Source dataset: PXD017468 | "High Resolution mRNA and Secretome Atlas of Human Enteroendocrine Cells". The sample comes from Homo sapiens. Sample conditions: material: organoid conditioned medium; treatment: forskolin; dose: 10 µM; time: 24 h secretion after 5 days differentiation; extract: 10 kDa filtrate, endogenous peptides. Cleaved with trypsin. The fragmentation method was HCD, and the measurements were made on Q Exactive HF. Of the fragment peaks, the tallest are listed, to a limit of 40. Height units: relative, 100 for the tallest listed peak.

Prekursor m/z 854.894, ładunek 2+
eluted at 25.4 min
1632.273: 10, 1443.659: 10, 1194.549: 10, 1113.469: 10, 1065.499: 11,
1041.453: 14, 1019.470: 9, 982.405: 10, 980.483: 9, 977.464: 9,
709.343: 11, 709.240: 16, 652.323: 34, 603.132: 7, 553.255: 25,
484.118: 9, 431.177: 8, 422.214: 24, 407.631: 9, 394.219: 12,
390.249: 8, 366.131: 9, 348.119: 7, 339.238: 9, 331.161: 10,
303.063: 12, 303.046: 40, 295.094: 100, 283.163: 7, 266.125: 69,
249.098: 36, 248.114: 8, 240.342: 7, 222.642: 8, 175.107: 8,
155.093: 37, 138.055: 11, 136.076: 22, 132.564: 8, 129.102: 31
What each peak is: 175.107 y2 +VG; 1443.659 y14; 266.125 b2 +HQ; 422.214 b4 +GV; 553.255 b5 +M; 652.323 b6 +V; 709.343 b7 +G; 1041.453 b10 +M[Oxidation]GQ; 248.114 b2-H2O; 249.098 b2-NH3; 977.464 b10-CH4SO; 394.219 a4; 331.161 int KDS; 348.119 int DSY-H2O; 366.131 int DSY; 136.076 Y immonium
Ranked matches:
  HQGVMVGM[Oxidation]GQKDSYVG [strong]
Mods: oxidation on M8
Elemental formula: C71H113N21O24S2
Theoretical neutral mass: 1707.7709 Da
Bond coverage: 7 of 15
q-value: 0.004
Residues whose order the peaks leave open: H1-Q2, G3-V4, M8-Q10, K11-Y14, V15-G16